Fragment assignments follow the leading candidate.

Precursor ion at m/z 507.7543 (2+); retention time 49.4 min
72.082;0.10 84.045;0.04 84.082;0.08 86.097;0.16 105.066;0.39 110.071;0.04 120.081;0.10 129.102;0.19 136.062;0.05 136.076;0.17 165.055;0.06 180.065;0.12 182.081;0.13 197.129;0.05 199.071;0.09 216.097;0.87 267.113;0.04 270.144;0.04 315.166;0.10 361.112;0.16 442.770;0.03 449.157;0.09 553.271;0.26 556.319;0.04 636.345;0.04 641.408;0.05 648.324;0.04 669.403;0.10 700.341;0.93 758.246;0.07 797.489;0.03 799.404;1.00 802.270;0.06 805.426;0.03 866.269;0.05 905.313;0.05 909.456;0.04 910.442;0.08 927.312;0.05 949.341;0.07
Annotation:
182.081 → y1
553.271 → y5
700.341 → y6
799.404 → y7
216.097 → b2
315.166 → b3
909.456 → y8-H2O
910.442 → y8-NH3
199.071 → b2-NH3
72.082 → imm. V
84.045 → imm. Q-NH3
120.081 → imm. F
136.076 → imm. Y
ID: SQVFGRSAY
Posterior probability: 0.99
PTMs: none
Precursor error: +1.0 ppm
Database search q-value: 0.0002
Protein match: Neurofilament light polypeptide (NEFL, P07196)
Measured neutral mass: 1013.494 Da

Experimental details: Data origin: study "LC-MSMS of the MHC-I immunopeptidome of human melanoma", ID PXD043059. The biological source of the sample is Homo sapiens. Sample conditions: extract: MHC class I immunoprecipitated peptides. The peptides were not produced by a protease digestion step. The peptides were measured on orbitrap.